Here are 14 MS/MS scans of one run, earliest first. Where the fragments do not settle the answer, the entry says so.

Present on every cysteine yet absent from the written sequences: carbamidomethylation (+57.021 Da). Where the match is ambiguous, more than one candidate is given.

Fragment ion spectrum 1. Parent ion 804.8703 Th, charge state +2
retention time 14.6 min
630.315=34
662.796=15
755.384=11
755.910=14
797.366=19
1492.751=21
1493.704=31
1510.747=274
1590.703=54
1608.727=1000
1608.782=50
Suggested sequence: DGLAPEKTS[Phospho]PDRDK [tentative] or DGLAPEKT[Phospho]SPDRDK [speculative]
These differ only in where the modification sits.
Marked peaks for the first candidate: 630.315 = y5 | 1493.704 = y13 | 1608.727 = parent

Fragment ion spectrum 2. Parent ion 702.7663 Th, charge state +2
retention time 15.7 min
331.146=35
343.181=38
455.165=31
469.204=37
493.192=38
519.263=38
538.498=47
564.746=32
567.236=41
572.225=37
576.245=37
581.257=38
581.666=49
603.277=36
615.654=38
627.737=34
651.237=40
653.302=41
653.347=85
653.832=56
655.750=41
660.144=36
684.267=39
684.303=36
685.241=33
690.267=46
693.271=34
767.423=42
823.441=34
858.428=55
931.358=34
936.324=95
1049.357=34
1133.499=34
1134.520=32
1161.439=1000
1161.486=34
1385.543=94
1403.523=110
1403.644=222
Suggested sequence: NEPQMDSNY[Phospho]AR [fair] or NEPQMDS[Phospho]NYAR [speculative]
These differ only in where the modification sits.
Marked peaks for the first candidate: 469.204 = b4 | 572.225 = y9-H2O 2+ | 690.267 = y5 | 936.324 = y7 | 1161.439 = y9

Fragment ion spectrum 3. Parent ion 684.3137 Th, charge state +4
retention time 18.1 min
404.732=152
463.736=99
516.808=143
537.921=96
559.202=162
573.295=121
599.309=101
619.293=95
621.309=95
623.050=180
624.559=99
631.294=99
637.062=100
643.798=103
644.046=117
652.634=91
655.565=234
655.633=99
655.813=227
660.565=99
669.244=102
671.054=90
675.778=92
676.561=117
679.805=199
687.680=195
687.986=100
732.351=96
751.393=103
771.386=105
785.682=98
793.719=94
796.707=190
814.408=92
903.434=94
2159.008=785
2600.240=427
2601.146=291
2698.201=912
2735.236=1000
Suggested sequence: GSTTNDPPKQS[Phospho]PGSTS[Phospho]PKPPHTLSR [tentative] or GSTTNDPPKQS[Phospho]PGS[Phospho]TSPKPPHTLSR [speculative] or GSTTNDPPKQS[Phospho]PGST[Phospho]SPKPPHTLSR [speculative]
These differ only in where the modification sits.
Marked peaks for the first candidate: 516.808 = y9 2+ | 559.202 = b6-NH3 | 655.633 = y17 3+ | 679.805 = parent-H2O 4+ | 687.986 = y18 3+ | 771.386 = y14 2+ | 796.707 = y21 3+ | 2159.008 = y19

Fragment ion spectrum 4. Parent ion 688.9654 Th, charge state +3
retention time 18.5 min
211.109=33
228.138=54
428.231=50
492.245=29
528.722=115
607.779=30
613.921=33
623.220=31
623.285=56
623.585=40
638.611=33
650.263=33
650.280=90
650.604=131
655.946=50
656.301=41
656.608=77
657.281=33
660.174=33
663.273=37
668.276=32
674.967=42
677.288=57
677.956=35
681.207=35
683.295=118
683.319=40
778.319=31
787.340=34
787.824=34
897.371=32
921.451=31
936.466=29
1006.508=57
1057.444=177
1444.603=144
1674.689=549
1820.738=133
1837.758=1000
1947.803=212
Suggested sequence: VQYTETEPY[Phospho]HNYRER [tentative] or VQYTETEPYHNY[Phospho]RER [tentative]
These differ only in where the modification sits.
Marked peaks for the first candidate: 211.109 = b2-NH3 | 228.138 = b2 | 492.245 = b4 | 655.946 = y14 3+ | 656.301 = parent-H3PO4 3+ | 663.273 = y9-H2O 2+ | 683.295 = parent-NH3 3+ | 778.319 = y11-H2O 2+ | 1444.603 = y10 | 1674.689 = y12 | 1820.738 = y13-NH3 | 1837.758 = y13 | 1947.803 = y14-H2O

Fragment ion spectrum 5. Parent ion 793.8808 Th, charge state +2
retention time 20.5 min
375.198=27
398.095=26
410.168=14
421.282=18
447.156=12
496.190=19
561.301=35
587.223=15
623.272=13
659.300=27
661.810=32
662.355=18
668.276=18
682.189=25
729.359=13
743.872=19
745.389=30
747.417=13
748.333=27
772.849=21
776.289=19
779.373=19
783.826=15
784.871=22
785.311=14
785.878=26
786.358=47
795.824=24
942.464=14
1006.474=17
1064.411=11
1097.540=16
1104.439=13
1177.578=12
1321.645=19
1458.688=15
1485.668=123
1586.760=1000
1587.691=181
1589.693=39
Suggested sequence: KLAAVT[Phospho]YNGVDNNK [tentative] or KLAAVTY[Phospho]NGVDNNK [speculative]
These differ only in where the modification sits.
Marked peaks for the first candidate: 375.198 = y3 | 784.871 = parent-H2O 2+ | 1006.474 = y9-H3PO4 | 1097.540 = b10 | 1104.439 = y9 | 1458.688 = y13 | 1586.760 = parent

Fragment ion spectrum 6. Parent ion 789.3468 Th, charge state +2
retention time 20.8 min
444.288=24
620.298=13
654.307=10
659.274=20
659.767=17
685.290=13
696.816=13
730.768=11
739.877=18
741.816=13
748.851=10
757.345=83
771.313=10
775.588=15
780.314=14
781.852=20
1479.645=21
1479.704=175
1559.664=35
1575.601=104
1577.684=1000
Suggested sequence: FLM[Oxidation]ECRNS[Phospho]PVTK [tentative]
Marked peaks: 444.288 = y4 | 659.274 = y10 2+ | 757.345 = parent-CH4SO 2+ | 1577.684 = parent

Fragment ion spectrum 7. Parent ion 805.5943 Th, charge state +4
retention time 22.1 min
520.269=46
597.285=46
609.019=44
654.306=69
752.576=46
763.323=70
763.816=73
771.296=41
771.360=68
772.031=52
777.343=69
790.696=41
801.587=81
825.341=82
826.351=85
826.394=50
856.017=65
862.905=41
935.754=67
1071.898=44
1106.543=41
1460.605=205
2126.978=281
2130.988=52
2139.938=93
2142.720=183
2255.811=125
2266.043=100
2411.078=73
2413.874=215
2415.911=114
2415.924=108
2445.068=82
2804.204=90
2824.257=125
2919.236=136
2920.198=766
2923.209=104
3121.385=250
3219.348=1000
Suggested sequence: VAEPGAEATS[Phospho]STGEES[Phospho]GSEHPPAVPMHNKR [speculative] or VAEPGAEATSS[Phospho]TGEES[Phospho]GSEHPPAVPMHNKR [speculative] or VAEPGAEATS[Phospho]STGEESGS[Phospho]EHPPAVPMHNKR [speculative] or VAEPGAEATSS[Phospho]TGEESGS[Phospho]EHPPAVPMHNKR [speculative]
These differ only in where the modification sits.
Marked peaks for the first candidate: 654.306 = b7 | 826.394 = b9 | 856.017 = y23 3+ | 1460.605 = y27 2+ | 2139.938 = y19 | 2920.198 = y27 | 3219.348 = parent

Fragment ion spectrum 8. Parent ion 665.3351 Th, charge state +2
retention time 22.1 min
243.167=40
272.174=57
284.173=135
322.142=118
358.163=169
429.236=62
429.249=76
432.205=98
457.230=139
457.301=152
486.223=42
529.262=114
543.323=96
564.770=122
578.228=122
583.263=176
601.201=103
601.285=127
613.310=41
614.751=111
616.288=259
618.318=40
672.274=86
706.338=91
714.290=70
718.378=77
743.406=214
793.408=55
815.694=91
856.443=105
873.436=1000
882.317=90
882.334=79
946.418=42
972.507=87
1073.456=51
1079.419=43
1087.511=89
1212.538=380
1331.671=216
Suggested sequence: IEDVPAPSTSADK [good]
Marked peaks: 358.163 = b3 | 429.236 = a4 | 457.230 = b4 | 873.436 = y9 | 972.507 = y10

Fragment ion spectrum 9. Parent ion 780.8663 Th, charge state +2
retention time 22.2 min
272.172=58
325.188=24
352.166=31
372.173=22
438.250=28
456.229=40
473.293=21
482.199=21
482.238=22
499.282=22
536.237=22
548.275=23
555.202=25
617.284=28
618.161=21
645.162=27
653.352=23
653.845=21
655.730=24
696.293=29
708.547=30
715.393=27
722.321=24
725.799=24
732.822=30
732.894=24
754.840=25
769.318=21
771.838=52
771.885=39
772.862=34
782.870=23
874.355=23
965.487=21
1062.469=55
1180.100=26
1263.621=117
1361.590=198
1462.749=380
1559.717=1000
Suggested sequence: AKPAMPQDSVPS[Phospho]PR [fair] or AKPAMPQDS[Phospho]VPSPR [speculative]
These differ only in where the modification sits.
Marked peaks for the first candidate: 272.172 = y2 | 438.250 = y4-H3PO4 | 482.238 = b5-NH3 | 548.275 = y10-H3PO4 2+ | 617.284 = y5-H2O | 722.321 = y6 | 1062.469 = y9 | 1263.621 = y12-H3PO4 | 1361.590 = y12

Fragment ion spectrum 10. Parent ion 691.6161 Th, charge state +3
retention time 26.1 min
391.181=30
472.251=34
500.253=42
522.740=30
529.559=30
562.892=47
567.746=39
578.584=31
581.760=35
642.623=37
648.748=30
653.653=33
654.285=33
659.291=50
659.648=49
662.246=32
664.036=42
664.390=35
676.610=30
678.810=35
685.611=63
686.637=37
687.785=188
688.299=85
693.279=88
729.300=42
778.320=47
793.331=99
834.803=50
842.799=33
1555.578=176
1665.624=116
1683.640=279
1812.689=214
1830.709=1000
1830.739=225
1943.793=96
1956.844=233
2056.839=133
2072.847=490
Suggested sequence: ELFQT[Phospho]PDHTEESTTDDK [fair] or ELFQTPDHTEES[Phospho]TTDDK [speculative]
These differ only in where the modification sits.
Marked peaks for the first candidate: 500.253 = b4-H2O | 685.611 = parent-H2O 3+ | 687.785 = y12 2+ | 729.300 = y13-H3PO4 2+ | 778.320 = b6-H2O | 793.331 = y14-H3PO4 2+ | 1555.578 = y13 | 1665.624 = y14-H2O | 1683.640 = y14 | 1812.689 = y15-H2O | 1830.709 = y15 | 1943.793 = y16 | 2072.847 = parent

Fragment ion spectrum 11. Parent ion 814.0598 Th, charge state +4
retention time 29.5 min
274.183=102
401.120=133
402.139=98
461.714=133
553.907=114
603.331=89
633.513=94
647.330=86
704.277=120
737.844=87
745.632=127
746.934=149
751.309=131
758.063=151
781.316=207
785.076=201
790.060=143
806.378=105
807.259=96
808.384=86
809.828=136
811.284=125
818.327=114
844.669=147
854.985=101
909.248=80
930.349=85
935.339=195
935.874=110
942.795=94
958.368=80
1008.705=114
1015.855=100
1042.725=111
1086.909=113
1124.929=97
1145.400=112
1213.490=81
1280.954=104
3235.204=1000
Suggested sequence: QTGYGWICQECDS[Phospho]SSS[Phospho]KEDENEAERK [speculative] or QTGYGWICQECDSS[Phospho]SS[Phospho]KEDENEAERK [speculative] or QTGYGWICQECDSS[Phospho]S[Phospho]SKEDENEAERK [speculative] or QTGYGWICQECDS[Phospho]SS[Phospho]SKEDENEAERK [speculative]
These differ only in where the modification sits.
Marked peaks for the first candidate: 751.309 = y12 2+ | 806.378 = b7 | 935.339 = y22 3+ | 1008.705 = y24 3+ | 1015.855 = y16 2+ | 1280.954 = y20 2+

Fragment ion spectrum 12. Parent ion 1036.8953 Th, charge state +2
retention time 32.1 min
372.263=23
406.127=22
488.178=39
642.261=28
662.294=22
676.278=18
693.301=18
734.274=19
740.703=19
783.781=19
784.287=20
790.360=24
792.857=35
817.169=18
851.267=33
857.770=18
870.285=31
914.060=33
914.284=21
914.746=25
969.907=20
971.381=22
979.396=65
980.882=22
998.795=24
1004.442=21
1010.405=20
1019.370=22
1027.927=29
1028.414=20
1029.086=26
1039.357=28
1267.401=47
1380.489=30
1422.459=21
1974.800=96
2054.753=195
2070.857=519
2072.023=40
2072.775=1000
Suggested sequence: QTGYGWICQECDSS[Phospho]SSK [speculative] or QTGYGWICQECDSSSS[Phospho]K [speculative] or QTGYGWICQECDSSS[Phospho]SK [speculative]
These differ only in where the modification sits.
Marked peaks for the first candidate: 488.178 = y4 | 676.278 = b6-NH3 | 693.301 = b6 | 783.781 = y12 2+ | 784.287 = y12 2+ isotope | 1267.401 = y10 | 1380.489 = y11 | 2072.775 = parent

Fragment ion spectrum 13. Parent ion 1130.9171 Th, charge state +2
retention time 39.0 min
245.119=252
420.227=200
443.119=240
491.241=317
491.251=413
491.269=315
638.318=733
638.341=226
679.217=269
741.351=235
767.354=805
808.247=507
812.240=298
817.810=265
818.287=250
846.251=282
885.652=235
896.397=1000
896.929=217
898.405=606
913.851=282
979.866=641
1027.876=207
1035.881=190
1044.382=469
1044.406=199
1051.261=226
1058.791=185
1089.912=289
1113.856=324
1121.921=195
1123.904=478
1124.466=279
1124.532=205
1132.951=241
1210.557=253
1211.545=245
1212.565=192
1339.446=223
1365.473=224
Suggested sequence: [Acetyl]-MEDM[Oxidation]NEY[Phospho]SNIEEFAEGSK [tentative] or [Acetyl]-M[Oxidation]EDMNEY[Phospho]SNIEEFAEGSK [tentative]
These differ only in where the modification sits.
Marked peaks for the first candidate: 491.251 = y5 | 638.318 = y6 | 679.217 = b5 | 767.354 = y7 | 808.247 = b6 | 896.397 = y8 | 913.851 = y15-NH3 2+ | 979.866 = y16 2+ | 1035.881 = y17-NH3 2+ | 1044.382 = y17 2+ | 1051.261 = b7 | 1121.921 = parent-H2O 2+ | 1210.557 = y11

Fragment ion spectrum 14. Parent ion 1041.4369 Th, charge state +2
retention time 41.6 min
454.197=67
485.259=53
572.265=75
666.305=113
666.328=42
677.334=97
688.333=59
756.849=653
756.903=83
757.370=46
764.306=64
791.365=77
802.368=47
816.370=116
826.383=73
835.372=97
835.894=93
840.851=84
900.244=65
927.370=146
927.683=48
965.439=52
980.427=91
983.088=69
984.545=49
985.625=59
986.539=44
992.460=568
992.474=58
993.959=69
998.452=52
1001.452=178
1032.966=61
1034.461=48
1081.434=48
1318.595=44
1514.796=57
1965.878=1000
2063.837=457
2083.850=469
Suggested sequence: DLSSS[Phospho]PPGPYGQEMYAFR [fair] or DLSS[Phospho]SPPGPYGQEMYAFR [speculative]
These differ only in where the modification sits.
Marked peaks for the first candidate: 666.305 = b7-H3PO4 | 756.849 = y13 2+ | 791.365 = y14-H3PO4 2+ | 816.370 = y6 | 927.370 = y16 2+ | 992.460 = parent-H3PO4 2+ | 1001.452 = y8 | 1081.434 = b10 | 1318.595 = y11

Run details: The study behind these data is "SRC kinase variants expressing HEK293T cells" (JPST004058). Origin (species): Homo sapiens. Conditions of this sample: strain: HEK293T; material: cell lysate; extract: TiO2 phosphopeptide enrichment. Proteolysis was carried out with trypsin.